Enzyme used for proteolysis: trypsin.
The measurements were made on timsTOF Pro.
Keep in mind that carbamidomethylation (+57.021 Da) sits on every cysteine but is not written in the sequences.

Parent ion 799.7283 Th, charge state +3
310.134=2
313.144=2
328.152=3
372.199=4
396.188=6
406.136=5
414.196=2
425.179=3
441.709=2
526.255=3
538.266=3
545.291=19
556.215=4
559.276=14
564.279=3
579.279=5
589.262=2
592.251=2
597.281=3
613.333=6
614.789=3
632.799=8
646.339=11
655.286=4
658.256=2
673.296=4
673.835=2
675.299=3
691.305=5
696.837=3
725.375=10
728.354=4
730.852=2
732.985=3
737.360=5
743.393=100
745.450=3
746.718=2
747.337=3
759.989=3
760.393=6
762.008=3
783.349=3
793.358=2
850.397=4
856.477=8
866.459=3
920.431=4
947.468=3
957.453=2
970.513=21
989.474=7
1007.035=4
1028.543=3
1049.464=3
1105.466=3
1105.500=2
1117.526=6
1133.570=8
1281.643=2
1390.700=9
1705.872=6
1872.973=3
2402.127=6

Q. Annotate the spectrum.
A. 545.291 y5, 646.339 y6, 743.393 y7, 372.199 y7²⁺, 856.477 y8, 970.513 y9, 1133.570 y10, 406.136 b4, 691.305 b7, 989.474 b10, 1117.526 b11, 725.375 y7-H2O, 1390.700 y12-H2O, 673.296 b7-H2O, 425.179 internal FYN, 538.266 internal FYNI, 597.281 internal PTPTEA

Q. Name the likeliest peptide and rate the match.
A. GSTCVSVQVAQFYNIPTPTEAK
How sure: 99%

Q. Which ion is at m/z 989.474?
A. It is b10 at m/z 989.474: the first 10 residues (GSTCVSVQVA), charge 1+.

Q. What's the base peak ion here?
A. The peak at m/z 743.393 is assigned to y7, which represents the last 7 residues (PTPTEAK), charge 1+.

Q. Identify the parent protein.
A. Alpha-2-macroglobulin-like isoform X4 (LOC109103357, A0A9Q9X523, Cyprinus carpio), residues 1292 to 1313 (other genes whose proteins hold it: 20).